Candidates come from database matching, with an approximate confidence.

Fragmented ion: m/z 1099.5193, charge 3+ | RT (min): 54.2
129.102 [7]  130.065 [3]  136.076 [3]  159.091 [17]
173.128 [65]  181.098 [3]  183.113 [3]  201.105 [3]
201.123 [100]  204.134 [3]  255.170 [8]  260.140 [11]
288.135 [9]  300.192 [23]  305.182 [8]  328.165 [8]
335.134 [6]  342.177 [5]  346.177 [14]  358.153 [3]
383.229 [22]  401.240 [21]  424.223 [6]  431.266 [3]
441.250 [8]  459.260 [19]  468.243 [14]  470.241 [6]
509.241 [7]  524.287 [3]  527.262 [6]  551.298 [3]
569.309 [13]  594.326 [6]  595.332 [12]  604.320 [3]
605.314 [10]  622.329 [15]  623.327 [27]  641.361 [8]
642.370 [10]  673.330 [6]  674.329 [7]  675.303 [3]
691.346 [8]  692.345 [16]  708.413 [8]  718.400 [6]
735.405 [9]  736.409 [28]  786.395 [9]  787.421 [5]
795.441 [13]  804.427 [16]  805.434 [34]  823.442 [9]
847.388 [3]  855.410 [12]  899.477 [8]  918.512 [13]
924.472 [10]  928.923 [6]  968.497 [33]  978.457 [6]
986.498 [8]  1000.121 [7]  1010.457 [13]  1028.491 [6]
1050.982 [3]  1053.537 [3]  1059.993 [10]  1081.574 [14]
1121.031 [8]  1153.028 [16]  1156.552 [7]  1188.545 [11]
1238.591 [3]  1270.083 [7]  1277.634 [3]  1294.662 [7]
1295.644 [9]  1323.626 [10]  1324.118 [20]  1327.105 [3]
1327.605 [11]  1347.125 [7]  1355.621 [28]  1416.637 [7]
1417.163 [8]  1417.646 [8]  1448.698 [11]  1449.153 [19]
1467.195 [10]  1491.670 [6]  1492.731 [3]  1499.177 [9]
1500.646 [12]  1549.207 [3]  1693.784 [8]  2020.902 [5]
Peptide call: SLVTWGNYAWVYYHM[Oxidation]DQLEEAQKYTGK
Match confidence: confident, 99%
Formula: C152H214N36O45S
Calculated mass: 3295.5285 Da
Error: +2.3 ppm
Explained intensity: 46%
Protein match: Interferon-induced protein with tetratricopeptide repeats 5 (IFIT5, Q13325)
Position in protein: 93-119
Organism: Homo sapiens
Residues the ladder does not order: S1-L2, H14-D16, Q17-L18, A21-K23, G26-K27
Matched peaks:
  129.102 y1-H2O
  136.076 imm Y
  159.091 imm W
  173.128 a2
  183.113 b2-H2O
  201.123 b2
  204.134 y2
  260.140 int. TW-CO
  288.135 int. TW
  300.192 b3
  305.182 y3
  335.134 int. GNY
  358.153 int. WGN
  383.229 b4-H2O
  401.240 b4
  468.243 y4
  527.262 y9²⁺
  569.309 b5-H2O
  795.441 y7
  847.388 y14²⁺
  924.472 y8
  928.923 y15²⁺
  978.457 y16-CH4SO²⁺
  1010.457 y16²⁺
  1050.982 y17-H2O²⁺
  1053.537 y9
  1059.993 y17²⁺
  1121.031 y18-CH4SO²⁺
  1153.028 y18²⁺
  1156.552 y19-CH4SO²⁺
  1188.545 y19²⁺
  1270.083 y20²⁺
  1277.634 b11
  1294.662 y11
  1327.105 y21²⁺
  1355.621 y22²⁺
  1492.731 y13-CH4SO
  1499.177 y24²⁺
  1693.784 y14

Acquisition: In terms of species, the sample is from Homo sapiens. enzyme=trypsin. Fragmentation = HCD.